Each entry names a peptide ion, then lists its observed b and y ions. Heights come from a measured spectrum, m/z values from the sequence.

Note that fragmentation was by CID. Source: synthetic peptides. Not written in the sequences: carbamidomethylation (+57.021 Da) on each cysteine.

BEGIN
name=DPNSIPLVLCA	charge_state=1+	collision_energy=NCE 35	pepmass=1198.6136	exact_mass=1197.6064
{527.246, 5} b5; {624.299, 1} b6; {672.375, 100} y6; {737.383, 5} b7; {785.459, 3} y7; {836.451, 46} b8; {872.491, 2} y8; {949.535, 40} b9;
{986.534, 6} y9; {1083.587, 2} y10; {1109.566, 24} b10
END

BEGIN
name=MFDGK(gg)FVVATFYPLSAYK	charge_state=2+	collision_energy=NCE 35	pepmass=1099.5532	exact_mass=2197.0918
{381.213, 2} y3; {394.143, 2} b3; {451.165, 1} b4; {468.245, 10} y4; {580.803, 1} y10++; {581.329, 2} y5; {678.382, 55} y6; {679.871, 19} y12++;
{693.302, 26} b5; {753.406, 2} y13++; {760.866, 6} b12++; {809.392, 2} b13++; {840.371, 26} b6; {841.445, 53} y7; {865.934, 1} b14++; {874.475, 4} y14++;
{902.985, 16} y15++; {939.439, 56} b7; {944.969, 2} b16++; {960.499, 4} y16++; {988.514, 32} y8; {1026.500, 2} b17++; {1034.033, 3} y17++; {1038.508, 67} b8;
{1089.562, 32} y9; {1109.545, 10} b9; {1160.599, 100} y10; {1210.593, 15} b10; {1259.667, 78} y11; {1357.661, 20} b11; {1358.735, 51} y12; {1505.804, 51} y13;
{1520.724, 29} b12; {1730.861, 4} b14; {1817.893, 3} b15; {1888.930, 3} b16
END

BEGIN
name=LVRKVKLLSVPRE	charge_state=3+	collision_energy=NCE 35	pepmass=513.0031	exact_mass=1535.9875
{185.134, 4} b3++; {201.111, 4} y3++; {213.160, 2} b2; {249.182, 1} b4++; {298.716, 3} b5++; {362.763, 64} b6++; {369.261, 4} b3; {401.214, 34} y3;
{419.305, 52} b7++; {471.293, 4} y8++; {475.847, 66} b8++; {497.356, 8} b4; {500.283, 16} y4; {519.363, 7} b9++; {520.827, 2} y9++; {568.898, 32} b10++;
{584.874, 2} y10++; {587.315, 100} y5; {596.424, 15} b5; {662.925, 5} y11++; {695.474, 3} b12++; {700.399, 61} y6; {724.519, 21} b6; {813.483, 27} y7;
{837.603, 5} b7
END

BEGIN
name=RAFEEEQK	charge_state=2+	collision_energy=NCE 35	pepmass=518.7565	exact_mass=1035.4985
{228.146, 2} b2; {275.171, 16} y2; {375.214, 9} b3; {381.674, 4} b6++; {404.214, 9} y3; {405.187, 2} y6++; {440.706, 3} y7++; {445.704, 1} b7++;
{504.257, 38} b4; {533.257, 12} y4; {633.299, 34} b5; {662.299, 2} y5; {762.342, 100} b6; {809.368, 3} y6; {880.405, 4} y7; {890.400, 42} b7
END